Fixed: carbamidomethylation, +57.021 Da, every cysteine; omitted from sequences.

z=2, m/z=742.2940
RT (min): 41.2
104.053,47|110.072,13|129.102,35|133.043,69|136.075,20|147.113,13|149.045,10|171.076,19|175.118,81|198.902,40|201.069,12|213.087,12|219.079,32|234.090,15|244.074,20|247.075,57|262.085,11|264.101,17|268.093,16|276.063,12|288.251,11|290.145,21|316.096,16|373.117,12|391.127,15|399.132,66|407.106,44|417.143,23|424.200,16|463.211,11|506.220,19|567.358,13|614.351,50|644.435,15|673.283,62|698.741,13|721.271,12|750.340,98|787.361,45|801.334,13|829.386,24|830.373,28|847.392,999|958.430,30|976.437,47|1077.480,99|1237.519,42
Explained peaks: y1 +R = 175.118 | y2 +D = 290.145 | y4 +SE = 506.220 | y6 +PF = 750.340 | y7 +P = 847.392 | y7^2+ = 424.200 | y8 +E = 976.437 | y9 +T = 1077.480 | y10 +C = 1237.519 | b2 +MD = 247.075 | b3 +C = 407.106 | y7-H2O = 829.386 | y7-NH3 = 830.373 | y8-H2O = 958.430 | a2 = 219.079 | internal-CT-CO = 234.090 | internal-CT-H2O = 244.074 | internal-CT = 262.085 | internal-DC = 276.063 | internal-CTE-H2O = 373.117 | internal-CTE = 391.127 | internal-PPFSED = 673.283 | immonium M = 104.053 | immonium C(cam) = 133.043
Call: MDCTEPPFSEDR [confident, 99%]
Formula: C60H90N16O24S2
Calculated mass: 1482.5755 Da

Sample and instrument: The sample material stems from Schistosoma mansoni. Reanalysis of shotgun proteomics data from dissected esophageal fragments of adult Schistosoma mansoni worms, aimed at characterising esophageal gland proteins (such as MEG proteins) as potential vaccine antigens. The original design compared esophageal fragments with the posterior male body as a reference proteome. Sample details: material: esophageal fragment of adult worm; time: adult, 45 days after mouse infection. Digested with trypsin. The measurements were made on Q Exactive HF.